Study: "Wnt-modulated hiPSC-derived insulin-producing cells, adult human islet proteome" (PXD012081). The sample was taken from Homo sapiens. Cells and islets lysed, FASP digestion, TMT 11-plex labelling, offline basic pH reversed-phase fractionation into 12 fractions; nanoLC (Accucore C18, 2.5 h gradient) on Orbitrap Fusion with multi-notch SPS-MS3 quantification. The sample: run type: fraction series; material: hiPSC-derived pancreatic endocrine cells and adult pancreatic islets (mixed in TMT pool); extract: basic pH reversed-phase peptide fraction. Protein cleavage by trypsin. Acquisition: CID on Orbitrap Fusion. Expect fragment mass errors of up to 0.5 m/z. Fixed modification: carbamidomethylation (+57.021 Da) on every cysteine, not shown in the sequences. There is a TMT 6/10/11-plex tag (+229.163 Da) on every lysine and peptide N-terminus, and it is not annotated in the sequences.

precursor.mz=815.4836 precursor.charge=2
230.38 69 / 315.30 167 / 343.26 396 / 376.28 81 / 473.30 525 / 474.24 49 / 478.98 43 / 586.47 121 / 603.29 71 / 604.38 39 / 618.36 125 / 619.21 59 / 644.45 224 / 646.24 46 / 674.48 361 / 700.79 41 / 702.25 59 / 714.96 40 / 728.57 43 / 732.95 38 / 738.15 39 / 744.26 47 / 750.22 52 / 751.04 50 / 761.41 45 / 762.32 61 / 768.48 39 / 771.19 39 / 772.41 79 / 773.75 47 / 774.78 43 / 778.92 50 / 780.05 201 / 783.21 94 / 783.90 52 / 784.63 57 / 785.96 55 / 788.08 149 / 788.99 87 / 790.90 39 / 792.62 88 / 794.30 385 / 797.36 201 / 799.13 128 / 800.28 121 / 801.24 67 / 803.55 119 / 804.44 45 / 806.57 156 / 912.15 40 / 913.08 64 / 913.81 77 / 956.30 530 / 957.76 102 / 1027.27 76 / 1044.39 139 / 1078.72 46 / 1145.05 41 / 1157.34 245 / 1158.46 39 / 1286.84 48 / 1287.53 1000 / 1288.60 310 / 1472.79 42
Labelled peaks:
y1	376.28
y2	473.30
y3	586.47
y5	772.41
y7	956.30
y7^2+	478.98
y10	1287.53
y10^2+	644.45
b1	343.26
b3	603.29
b4	674.48
b8	1044.39
b9	1157.34
a1	315.30
prec-18^2+	806.57
y2 M+1	474.24
b9 M+1	1158.46
y10 M+1	1288.60
Possible identities: {"IPYAPSGEIPK": "high"}
Formula: C71[13C]8H126N14[15N]2O20 | Organism: Homo sapiens | Precursor neutral mass: 1628.953 Da